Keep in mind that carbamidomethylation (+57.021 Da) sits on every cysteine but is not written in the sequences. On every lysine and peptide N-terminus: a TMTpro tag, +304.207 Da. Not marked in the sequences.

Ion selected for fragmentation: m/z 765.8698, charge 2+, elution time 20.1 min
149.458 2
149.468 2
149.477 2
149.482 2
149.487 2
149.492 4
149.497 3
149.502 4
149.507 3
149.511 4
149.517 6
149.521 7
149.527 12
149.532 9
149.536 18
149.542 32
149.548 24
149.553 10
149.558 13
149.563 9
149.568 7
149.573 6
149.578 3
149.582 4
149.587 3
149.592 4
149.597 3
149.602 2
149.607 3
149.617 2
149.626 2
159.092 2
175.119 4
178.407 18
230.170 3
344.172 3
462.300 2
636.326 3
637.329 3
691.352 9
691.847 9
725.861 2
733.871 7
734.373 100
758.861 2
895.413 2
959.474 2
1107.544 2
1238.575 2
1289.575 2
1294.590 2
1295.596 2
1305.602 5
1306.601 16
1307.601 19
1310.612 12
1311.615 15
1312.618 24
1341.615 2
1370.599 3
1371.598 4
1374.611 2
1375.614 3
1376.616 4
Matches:
1. GQM[Oxidation]EEQFWR: 90%
Modifications: oxidation on M3
Elemental formula: C61[13C]7H100N16[15N]2O20S
Monoisotopic mass: 1529.7258 Da
Bonds covered: 3 of 8
Taxon: Homo sapiens
Observed mass: 1529.725 Da
Annotated peaks: 733.871: p-CH4SO(2+), 175.119: y1, 637.329: b3, 344.172: y2-NH3, 636.326: y4, 959.474: b6-CH4SO, 895.413: b5, 462.300: a2, 159.092: immonium W

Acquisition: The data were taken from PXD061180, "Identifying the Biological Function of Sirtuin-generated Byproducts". Organism of origin: Homo sapiens. Experimental condition: strain: HCT116; material: cell lysate; extract: soluble fraction after 48-58 °C heat gradient; multiplexed treatments: water control, O-acetyl-ADP-ribose, ADP-ribose, nicotinamide, NAD, AMP (1 mM each). Enzyme: trypsin. Instrument and fragmentation method: Orbitrap Fusion Lumos, HCD.